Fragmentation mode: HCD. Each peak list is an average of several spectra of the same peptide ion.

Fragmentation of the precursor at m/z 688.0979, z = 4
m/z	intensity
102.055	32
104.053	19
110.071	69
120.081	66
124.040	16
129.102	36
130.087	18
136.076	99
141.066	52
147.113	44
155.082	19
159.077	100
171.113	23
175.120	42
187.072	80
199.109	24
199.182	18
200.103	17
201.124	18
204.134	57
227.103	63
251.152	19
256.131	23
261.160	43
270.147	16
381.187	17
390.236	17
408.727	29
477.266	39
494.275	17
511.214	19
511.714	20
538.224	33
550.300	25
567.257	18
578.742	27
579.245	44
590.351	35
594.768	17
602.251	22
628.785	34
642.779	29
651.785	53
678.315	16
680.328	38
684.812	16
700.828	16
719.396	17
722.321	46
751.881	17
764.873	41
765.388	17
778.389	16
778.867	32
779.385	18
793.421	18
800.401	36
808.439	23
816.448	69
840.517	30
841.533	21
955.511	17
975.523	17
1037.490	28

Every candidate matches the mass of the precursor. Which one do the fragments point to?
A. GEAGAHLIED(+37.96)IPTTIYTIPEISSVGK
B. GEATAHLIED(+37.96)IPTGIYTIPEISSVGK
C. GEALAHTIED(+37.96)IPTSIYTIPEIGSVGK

Choose B, GEATAHLIED(+37.96)IPTGIYTIPEISSVGK. Matches among the b and y ions: 11 for A, 16 for B and 8 for C.

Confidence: 99%
Annotation: y_1 = 147.113, y_2 = 204.134, y_4 = 390.236, y_5 = 477.266, y_6 = 590.351, y_7 = 719.396, y_8 = 816.448, y_8^2+ = 408.727, b_2 = 187.072, b_6 = 567.257, b_7 = 680.328, b_8 = 793.421, b_10^2+ = 538.224, b_11^2+ = 594.768, b_14^2+ = 722.321, b_15^2+ = 778.867, y_1-18 = 129.102, y_1-17 = 130.087, b_13-18^2+ = 684.812, a_2 = 159.077, int. GI = 171.113, int. PT = 199.109, int. IS = 201.124, int. PE = 227.103, int. HL = 251.152, int. PTG = 256.131, int. ATAH = 381.187, E immonium = 102.055, H immonium = 110.071, Y immonium = 136.076